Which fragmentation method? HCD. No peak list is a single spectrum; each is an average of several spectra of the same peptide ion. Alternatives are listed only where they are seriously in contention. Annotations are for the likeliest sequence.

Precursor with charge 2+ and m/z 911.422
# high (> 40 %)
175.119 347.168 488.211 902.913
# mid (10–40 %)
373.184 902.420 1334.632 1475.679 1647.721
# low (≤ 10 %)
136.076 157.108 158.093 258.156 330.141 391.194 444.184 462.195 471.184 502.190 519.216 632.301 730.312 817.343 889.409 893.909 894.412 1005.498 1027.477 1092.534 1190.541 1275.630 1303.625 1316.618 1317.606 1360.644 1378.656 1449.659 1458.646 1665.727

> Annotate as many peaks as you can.
347.168 y3, 488.211 b4, 175.119 y1, 902.913 p-NH3++, 1475.679 b13, 373.184 b3, 1334.632 y12, 902.420 p-H2O++, 1647.721 b15, 1449.659 y13, 1317.606 y12-NH3, 471.184 b4-NH3, 462.195 y4, 519.216 y5, 502.190 y5-NH3, 1190.541 b10, 1005.498 y9, 444.184 y4-H2O, 817.343 b7, 1027.477 b9, 1303.625 b11, 1458.646 b13-NH3, 136.076 imm Y, 158.093 y1-NH3, 1360.644 b12, 1092.534 y10, 730.312 b6, 1665.727 y15, 157.108 y1-H2O, 1275.630 a11, 330.141 y3-NH3, 258.156 b2, 632.301 y6, 1316.618 y12-H2O

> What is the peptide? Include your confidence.
RTDDQNSPLYIGN[+0.9840]GDR - very high

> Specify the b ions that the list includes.
b2, b3, b4, b6, b7, b9, b10, b11, b12, b13 and b15.

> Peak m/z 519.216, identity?
The peak at m/z 519.216 is the ion y5, which here means the last 5 residues (GNGDR), charge 1+.

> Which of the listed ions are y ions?
y1, y3, y4, y5, y6, y9, y10, y12, y13 and y15.